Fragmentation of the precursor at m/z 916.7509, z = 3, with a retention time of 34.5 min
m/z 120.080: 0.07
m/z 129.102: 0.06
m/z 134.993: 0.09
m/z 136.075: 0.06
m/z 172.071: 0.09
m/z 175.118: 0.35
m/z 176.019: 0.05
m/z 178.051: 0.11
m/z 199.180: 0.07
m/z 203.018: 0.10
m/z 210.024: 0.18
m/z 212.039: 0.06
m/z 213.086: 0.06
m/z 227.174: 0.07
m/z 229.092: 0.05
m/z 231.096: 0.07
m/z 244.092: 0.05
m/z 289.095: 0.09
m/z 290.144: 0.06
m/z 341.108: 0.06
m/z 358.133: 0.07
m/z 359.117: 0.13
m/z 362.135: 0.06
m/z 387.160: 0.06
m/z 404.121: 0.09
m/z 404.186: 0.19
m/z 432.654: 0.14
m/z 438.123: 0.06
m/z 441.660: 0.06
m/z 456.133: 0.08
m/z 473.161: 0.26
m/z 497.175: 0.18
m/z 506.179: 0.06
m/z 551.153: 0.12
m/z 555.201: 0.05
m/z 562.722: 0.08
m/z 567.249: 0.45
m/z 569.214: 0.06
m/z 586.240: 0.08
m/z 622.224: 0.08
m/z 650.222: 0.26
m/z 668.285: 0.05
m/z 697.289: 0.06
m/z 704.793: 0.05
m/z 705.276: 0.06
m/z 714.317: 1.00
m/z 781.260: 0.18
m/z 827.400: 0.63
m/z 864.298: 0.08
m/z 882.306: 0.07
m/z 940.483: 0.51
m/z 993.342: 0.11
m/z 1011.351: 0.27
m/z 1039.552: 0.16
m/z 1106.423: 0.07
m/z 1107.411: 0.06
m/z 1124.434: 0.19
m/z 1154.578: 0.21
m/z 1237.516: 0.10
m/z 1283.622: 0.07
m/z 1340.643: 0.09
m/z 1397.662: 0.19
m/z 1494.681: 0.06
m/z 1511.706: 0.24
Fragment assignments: {"175.118": "y1", "290.144": "y2", "404.186": "y3", "567.249": "y4", "714.317": "y5", "827.400": "y6", "940.483": "y7", "1039.552": "y8", "1154.578": "y9", "1283.622": "y10", "1340.643": "y11", "1397.662": "y12", "1511.706": "y13", "289.095": "b2", "404.121": "b3", "551.153": "b4", "650.222": "b5", "781.260": "b6", "882.306": "b7", "1011.351": "b8", "1124.434": "b9", "1237.516": "b10", "387.160": "y3-NH3", "697.289": "y5-NH3", "1494.681": "y13-NH3", "864.298": "b7-H2O", "993.342": "b8-H2O", "1106.423": "b9-H2O", "1107.411": "b9-NH3", "622.224": "a5", "172.071": "internal NG", "199.180": "internal LI-CO", "213.086": "internal TE-H2O", "227.174": "internal LI", "229.092": "internal NGG", "231.096": "internal TE", "244.092": "internal QD", "358.133": "internal NGGE", "359.117": "internal GGED", "362.135": "internal DM[Oxidation]V", "120.080": "immonium F", "136.075": "immonium Y"}
Rank 1: C[Carbamidomethyl]QDM[Oxidation]VMTELINGGEDVLIFYNDR
Confidence: 99%
Other contenders: none in contention
Molecular formula: C116H182N30O41S3
Calculated mass: 2747.2241 Da
Precursor mass error: +2.5 ppm
Share of listed intensity explained: 78%
Protein: Inositol 1,4,5-trisphosphate-gated calcium channel ITPR2 (Itpr2, Q9Z329)
Species: Mus musculus
Neutral mass: 2747.231 Da
Residues the ladder does not order: C1-Q2

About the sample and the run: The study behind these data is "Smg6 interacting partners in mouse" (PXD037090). Sample source (organism): Mus musculus. Cleavage enzyme: trypsin. Fragmentation by HCD; spectra measured on LTQ Orbitrap Elite.